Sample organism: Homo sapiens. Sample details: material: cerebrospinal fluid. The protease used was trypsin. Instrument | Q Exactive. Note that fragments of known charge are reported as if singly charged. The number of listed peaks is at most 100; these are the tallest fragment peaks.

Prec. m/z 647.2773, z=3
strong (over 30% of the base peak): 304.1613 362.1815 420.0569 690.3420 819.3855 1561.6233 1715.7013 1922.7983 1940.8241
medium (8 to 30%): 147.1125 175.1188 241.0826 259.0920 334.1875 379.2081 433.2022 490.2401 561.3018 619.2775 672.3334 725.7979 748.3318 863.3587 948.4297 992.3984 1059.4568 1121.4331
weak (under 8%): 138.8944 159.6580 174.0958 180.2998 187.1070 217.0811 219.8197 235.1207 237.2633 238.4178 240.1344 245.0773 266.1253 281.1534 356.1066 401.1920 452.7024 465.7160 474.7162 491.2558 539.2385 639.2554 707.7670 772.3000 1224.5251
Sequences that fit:
- [Gln->pyro-Glu]-QLHQEEDEEEEKEER (almost certain, 99%)
Elemental formula: C78H118N22O36
Theoretical neutral mass: 1938.8079 Da
Precursor error: +1.1 ppm
Cleavages seen: 13 of 14
Organism: Homo sapiens
Precursor neutral mass: 1938.810 Da
Fragment ions:
m/z 1715.7013: y13
m/z 1561.6233: y12-NH3
m/z 362.1815: b3
m/z 690.3420: y5
m/z 819.3855: y6
m/z 304.1613: y2
m/z 433.2022: y3
m/z 561.3018: y4
m/z 863.3587: b7
m/z 672.3334: y5-H2O
m/z 175.1188: y1
m/z 334.1875: a3
m/z 490.2401: b4
m/z 725.7979: y11++
m/z 619.2775: b5
m/z 241.0826: int(EE-H2O)
m/z 748.3318: b6
m/z 948.4297: y7
m/z 1059.4568: y8-H2O
m/z 379.2081: int(LHQ)
m/z 992.3984: b8
m/z 259.0920: int(EE)
m/z 1121.4331: b9
m/z 539.2385: y8++
m/z 401.1920: y6-H2O++
m/z 474.7162: y7++
m/z 281.1534: y4++
m/z 217.0811: int(ED-CO)
m/z 465.7160: y7-H2O++
m/z 245.0773: int(ED)
m/z 266.1253: int(HQ)